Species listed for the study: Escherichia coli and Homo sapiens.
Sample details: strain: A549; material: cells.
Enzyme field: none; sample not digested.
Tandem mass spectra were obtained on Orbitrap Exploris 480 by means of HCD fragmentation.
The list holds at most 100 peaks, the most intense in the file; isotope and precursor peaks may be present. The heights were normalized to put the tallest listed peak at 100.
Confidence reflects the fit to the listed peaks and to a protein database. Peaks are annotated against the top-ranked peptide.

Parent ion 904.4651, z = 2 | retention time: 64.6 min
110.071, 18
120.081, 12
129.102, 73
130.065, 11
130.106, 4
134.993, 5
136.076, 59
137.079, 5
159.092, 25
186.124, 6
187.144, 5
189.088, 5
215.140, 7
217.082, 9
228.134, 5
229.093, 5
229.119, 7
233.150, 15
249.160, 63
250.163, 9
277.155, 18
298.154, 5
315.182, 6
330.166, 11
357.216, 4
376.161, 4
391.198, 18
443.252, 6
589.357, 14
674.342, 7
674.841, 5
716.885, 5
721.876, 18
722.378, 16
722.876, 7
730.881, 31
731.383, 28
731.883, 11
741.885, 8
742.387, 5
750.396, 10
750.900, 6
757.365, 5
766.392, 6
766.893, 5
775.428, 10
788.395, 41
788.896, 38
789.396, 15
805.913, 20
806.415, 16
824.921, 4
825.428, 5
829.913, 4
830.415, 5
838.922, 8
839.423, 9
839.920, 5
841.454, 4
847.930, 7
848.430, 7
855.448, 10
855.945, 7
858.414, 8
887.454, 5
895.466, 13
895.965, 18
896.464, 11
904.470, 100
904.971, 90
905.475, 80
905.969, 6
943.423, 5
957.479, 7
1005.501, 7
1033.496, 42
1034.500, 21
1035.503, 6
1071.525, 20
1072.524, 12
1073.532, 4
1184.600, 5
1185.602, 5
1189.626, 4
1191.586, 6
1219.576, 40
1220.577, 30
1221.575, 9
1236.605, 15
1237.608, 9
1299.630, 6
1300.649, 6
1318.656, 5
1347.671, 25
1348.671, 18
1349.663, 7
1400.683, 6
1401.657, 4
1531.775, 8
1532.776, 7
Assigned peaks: 136.076 -> Imm-Y | 137.079 -> Imm-Y isotope | 159.092 -> Imm-W | 189.088 -> int. DT-CO | 215.140 -> y(2)-H2O | 217.082 -> int. DT | 228.134 -> int. IN | 229.119 -> int. VE | 233.150 -> y(2) | 249.160 -> a(2) | 250.163 -> a(2) isotope | 277.155 -> b(2) | 315.182 -> int. WK | 330.166 -> y(3)-H2O | 357.216 -> int. KLD | 391.198 -> b(3) | 443.252 -> y(4)-H2O | 589.357 -> y(5) | 674.342 -> b(10)++ | 674.841 -> b(10)++ isotope | 721.876 -> b(11)-H2O++ | 722.378 -> b(11)-H2O++ isotope | 722.876 -> b(11)-H2O++ 2nd isotope | 730.881 -> b(11)++ | 731.383 -> b(11)++ isotope | 731.883 -> b(11)++ 2nd isotope | 766.392 -> y(12)++ | 766.893 -> y(12)++ isotope | 788.395 -> b(12)++ | 788.896 -> b(12)++ isotope | 789.396 -> b(12)++ 2nd isotope | 829.913 -> b(13)-H2O++ | 830.415 -> b(13)-H2O++ isotope | 838.922 -> b(13)++ | 839.423 -> b(13)++ isotope | 839.920 -> b(13)++ 2nd isotope | 887.454 -> y(7)-NH3 | 895.466 -> precursor-H2O++ | 895.965 -> precursor-H2O++ isotope | 896.464 -> precursor-H2O++ 2nd isotope | 904.470 -> precursor++ | 904.971 -> precursor++ isotope | 905.475 -> precursor++ 2nd isotope | 905.969 -> precursor++ 3rd isotope | 1005.501 -> a(8) | 1033.496 -> b(8) | 1034.500 -> b(8) isotope | 1035.503 -> b(8) 2nd isotope | 1189.626 -> y(9) | 1191.586 -> a(9) | 1219.576 -> b(9) | 1220.577 -> b(9) isotope | 1221.575 -> b(9) 2nd isotope | 1300.649 -> y(10)-H2O | 1318.656 -> y(10) | 1347.671 -> b(10) | 1348.671 -> b(10) isotope | 1531.775 -> y(12) | 1532.776 -> y(12) isotope
Candidates, best first: {"YINVEREEWKLDTL": "99%"}
PTMs: none; Formula: C82H126N20O26; Monoisotopic mass: 1806.9152 Da; Explained intensity: 74%; Measured neutral mass: 1806.916 Da; Order not shown by the fragments: Y1-I2, R6-E8